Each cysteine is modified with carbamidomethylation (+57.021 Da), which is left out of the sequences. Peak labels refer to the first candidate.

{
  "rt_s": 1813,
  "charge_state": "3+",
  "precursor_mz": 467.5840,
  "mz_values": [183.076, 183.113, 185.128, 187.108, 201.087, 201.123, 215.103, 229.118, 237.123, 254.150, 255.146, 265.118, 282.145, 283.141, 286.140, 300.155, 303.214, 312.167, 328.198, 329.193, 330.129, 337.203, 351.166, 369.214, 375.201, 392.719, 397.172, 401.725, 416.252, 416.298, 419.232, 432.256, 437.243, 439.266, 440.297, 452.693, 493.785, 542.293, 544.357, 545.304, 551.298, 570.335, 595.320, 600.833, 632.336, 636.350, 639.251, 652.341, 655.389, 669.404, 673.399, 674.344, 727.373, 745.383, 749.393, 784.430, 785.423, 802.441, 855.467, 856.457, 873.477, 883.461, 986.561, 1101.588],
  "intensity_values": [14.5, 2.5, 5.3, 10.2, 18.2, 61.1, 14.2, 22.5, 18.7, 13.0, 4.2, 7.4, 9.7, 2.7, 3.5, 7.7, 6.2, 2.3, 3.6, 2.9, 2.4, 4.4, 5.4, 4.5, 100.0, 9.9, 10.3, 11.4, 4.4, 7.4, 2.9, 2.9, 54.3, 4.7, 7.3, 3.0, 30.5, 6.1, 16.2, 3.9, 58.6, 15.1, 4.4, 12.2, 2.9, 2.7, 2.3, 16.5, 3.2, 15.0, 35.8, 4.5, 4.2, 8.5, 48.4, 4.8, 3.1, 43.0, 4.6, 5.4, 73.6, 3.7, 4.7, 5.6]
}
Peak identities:
ion	m/z
y2	303.21
y3	416.30
y4	544.36
y5	673.40
y5++	337.20
y6	802.44
y6++	401.73
y7	873.48
y7++	437.24
y8	986.56
y8++	493.79
y9	1101.59
y9++	551.30
y10++	600.83
y11++	636.35
b2	201.09
b3	300.16
y5-H2O	655.39
y5-H2O++	328.20
y6-H2O	784.43
y6-H2O++	392.72
y7-H2O	855.47
y7-NH3	856.46
y9-H2O++	542.29
b2-H2O	183.08
b3-H2O	282.15
b4-H2O	397.17
internal-IA	185.13
internal-VD-CO	187.11
internal-DI-CO	201.12
internal-VD	215.10
internal-DI	229.12
internal-AVD	286.14
internal-AEE	330.13
Proposed peptides: {"EAVDIAEEQLRK": "99%"}
Calculated mass: 1399.7307 Da; Error: -0.4 ppm; Explained intensity: 64%; Cleavages seen: 10 of 11; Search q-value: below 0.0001; Source protein: Uncharacterized protein (CTHT_0014760, G0S1T6); Location: 452-463; Precursor neutral mass: 1399.730 Da; Order not fixed by the main ion series: R11-K12

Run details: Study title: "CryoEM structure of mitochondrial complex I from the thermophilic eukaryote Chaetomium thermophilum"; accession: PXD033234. Species: Thermochaetoides thermophila. Experimental condition: material: purified mitochondrial complex I. Enzymatic digestion was performed using trypsin. Instrument: Orbitrap Fusion Lumos, HCD.